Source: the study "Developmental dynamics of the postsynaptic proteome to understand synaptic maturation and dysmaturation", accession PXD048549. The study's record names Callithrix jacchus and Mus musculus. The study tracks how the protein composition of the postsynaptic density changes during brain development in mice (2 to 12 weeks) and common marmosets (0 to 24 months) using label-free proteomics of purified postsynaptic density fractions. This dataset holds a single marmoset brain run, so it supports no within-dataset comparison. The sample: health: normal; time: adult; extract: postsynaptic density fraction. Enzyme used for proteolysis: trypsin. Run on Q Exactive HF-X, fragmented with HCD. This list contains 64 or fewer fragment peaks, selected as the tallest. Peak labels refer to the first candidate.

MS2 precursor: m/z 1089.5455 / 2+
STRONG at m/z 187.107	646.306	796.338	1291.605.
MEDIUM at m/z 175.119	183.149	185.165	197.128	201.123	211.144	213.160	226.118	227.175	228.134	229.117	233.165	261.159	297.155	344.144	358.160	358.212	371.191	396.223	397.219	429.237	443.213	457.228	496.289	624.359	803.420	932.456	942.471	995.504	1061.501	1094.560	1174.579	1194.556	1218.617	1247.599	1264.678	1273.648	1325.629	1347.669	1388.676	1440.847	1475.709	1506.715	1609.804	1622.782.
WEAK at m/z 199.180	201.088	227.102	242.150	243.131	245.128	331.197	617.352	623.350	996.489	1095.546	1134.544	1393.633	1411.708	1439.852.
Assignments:
617.352  y5
803.420  y7 +GE
932.456  y8 +E
1061.501  y9 +E
1174.579  y10 +L
1273.648  y11 +V
1388.676  y12 +D
1475.709  y13 +S
1622.782  y14 +F
213.160  b2 +VI
443.213  b4 +N[+0.9840]D
185.165  a2
344.144  int(IN[+0.9840]D)
358.160  int(EVE)
457.228  int(IN[+0.9840]DL)
Sequence: VIN[+0.9840]DLFSDVLEEGELEVEK
Assignment confidence: 85%
Next best: VINDLFSDVLEEGELEVEK as its M+1 isotope - 10%
The extra dalton could be deamidation or an isotope peak.
Modified residues: deamidation on N3
Formula: C96H152N20O37
Theoretical neutral mass: 2177.0627 Da
Matched intensity: 27%
Protein: Anillin (ANLN, F7HYW3)
Protein positions: 565-583
Species: Callithrix jacchus
Neutral mass: 2177.076 Da
Order not shown by the fragments: V1-I2, N3-D4, G13-E14, L15-K19